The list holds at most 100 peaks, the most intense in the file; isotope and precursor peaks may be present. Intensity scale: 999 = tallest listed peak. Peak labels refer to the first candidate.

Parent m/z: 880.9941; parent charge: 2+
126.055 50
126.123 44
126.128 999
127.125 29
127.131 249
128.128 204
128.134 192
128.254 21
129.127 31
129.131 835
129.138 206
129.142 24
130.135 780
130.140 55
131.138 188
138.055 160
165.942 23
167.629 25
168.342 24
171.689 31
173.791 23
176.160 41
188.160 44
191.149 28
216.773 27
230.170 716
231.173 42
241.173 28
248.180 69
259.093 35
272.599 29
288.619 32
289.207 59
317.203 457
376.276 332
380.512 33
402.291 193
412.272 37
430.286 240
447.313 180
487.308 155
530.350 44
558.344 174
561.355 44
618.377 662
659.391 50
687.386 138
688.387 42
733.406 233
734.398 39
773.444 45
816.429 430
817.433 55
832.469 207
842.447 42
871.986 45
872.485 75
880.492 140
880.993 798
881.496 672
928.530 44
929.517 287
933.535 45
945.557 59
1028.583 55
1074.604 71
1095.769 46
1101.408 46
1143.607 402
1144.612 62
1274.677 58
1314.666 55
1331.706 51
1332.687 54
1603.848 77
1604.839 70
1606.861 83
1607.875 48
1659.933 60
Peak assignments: 376.276 is y1+ +K[TMT6plex], 447.313 is y2+ +A, 561.355 is y3+ +N, 618.377 is y4+ +G, 733.406 is y5+ +D, 832.469 is y6+ +V, 945.557 is y7+ +I, 1074.604 is y8+ +E, 1274.677 is y10+ +AE, 1331.706 is y11+ +G, 317.203 is b1+ +[TMT6plex]-S, 430.286 is b2+ +I, 487.308 is b3+ +G, 558.344 is b4+ +A, 687.386 is b5+ +E, 816.429 is b6+ +E, 929.517 is b7+ +I, 1028.583 is b8+ +V, 1143.607 is b9+ +D, 1314.666 is b11+ +GN, 928.530 is y7-NH3+, 412.272 is b2-H2O+, 289.207 is a1+, 402.291 is a2+, 530.350 is a4+, 659.391 is a5+, 871.986 is precursor-H2O++, 872.485 is precursor-NH3++, 880.993 is precursor++, 259.093 is internal EE, 230.170 is intact tag, 126.123 is reporter ion, 126.128 is reporter ion, 127.125 is reporter ion, 127.131 is reporter ion, 128.128 is reporter ion, 128.134 is reporter ion, 129.127 is reporter ion, 129.131 is reporter ion, 129.138 is reporter ion, 129.142 is reporter ion, 130.135 is reporter ion, 130.140 is reporter ion, 131.138 is reporter ion, 231.173 is intact tag M+1, 688.387 is b5+ M+1, 817.433 is b6+ M+1, 881.496 is precursor++ M+1, 1144.612 is b9+ M+1
Likeliest peptide: [TMT6plex]-SIGAEEIVDGNAK[TMT6plex]
Posterior probability: 99%
Chemical formula: C70[13C]8H131N17[15N]2O26; Monoisotopic mass: 1759.9722 Da; Intensity explained: 88%; From protein: Alpha-actinin-4 (ACTN4, O43707); Residues: 128-140; Protein's organism: Homo sapiens; Observed mass: 1759.974 Da; Stretches of unproven order: none

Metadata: The biological material was derived from Homo sapiens. Sample details: material: lung tissue; clinical group: never-smoker lung adenocarcinoma without EGFR or ALK alteration; extract: tryptic peptides, high-pH reversed-phase fraction, global proteome; fraction: 2. The protein sample was treated with trypsin for digestion. Which instrument and fragmentation? Q Exactive and HCD.